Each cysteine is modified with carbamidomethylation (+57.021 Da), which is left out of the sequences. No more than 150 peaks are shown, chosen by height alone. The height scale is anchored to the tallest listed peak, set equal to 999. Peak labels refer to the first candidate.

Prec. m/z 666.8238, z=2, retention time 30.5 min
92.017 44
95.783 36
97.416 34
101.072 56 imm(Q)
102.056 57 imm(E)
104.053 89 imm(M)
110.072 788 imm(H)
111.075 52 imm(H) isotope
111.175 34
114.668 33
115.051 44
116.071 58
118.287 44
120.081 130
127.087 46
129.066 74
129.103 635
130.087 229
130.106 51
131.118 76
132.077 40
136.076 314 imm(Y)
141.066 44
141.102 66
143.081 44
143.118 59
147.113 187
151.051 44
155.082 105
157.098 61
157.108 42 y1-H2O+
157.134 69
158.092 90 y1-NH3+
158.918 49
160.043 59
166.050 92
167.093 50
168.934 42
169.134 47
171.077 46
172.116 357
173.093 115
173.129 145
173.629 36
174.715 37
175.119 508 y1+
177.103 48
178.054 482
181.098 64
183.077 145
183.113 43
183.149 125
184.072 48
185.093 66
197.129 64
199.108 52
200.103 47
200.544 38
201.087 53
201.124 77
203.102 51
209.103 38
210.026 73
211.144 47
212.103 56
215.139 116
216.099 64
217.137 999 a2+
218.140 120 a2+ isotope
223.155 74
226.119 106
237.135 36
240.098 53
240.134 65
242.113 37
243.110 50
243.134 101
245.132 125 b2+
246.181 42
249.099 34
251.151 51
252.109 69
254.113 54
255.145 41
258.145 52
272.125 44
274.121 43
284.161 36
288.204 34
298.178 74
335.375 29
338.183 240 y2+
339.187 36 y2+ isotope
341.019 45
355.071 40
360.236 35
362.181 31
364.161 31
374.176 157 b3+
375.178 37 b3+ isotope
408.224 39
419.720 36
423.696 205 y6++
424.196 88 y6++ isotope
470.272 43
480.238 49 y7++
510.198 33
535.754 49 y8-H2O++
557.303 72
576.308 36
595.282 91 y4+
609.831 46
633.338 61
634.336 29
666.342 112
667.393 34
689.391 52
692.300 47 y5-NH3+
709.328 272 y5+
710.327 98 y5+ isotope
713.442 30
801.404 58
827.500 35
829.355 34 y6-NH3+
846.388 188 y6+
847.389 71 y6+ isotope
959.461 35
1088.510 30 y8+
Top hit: MIELHNQEYR [secure]
Mods: none
Molecular formula: C57H89N17O18S
Calculated monoisotopic mass: 1331.6292 Da
Intensity explained: 41%
Backbone bonds with an ion: 7 of 9
Protein: Procathepsin L (CTSL, P07711)
Precursor neutral mass: 1331.633 Da
Order not fixed by the main ion series: M1-I2, Q7-E8

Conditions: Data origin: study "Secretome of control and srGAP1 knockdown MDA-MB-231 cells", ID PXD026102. Species of origin: Homo sapiens. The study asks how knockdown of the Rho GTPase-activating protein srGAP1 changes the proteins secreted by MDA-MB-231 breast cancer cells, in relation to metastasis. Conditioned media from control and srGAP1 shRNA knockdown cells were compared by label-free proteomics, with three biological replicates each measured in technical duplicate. Experimental condition: strain: MDA-MB-231; material: conditioned medium (secretome); health: breast cancer; time: 48 h conditioning. Protease: trypsin. Instrument of acquisition: Q Exactive HF.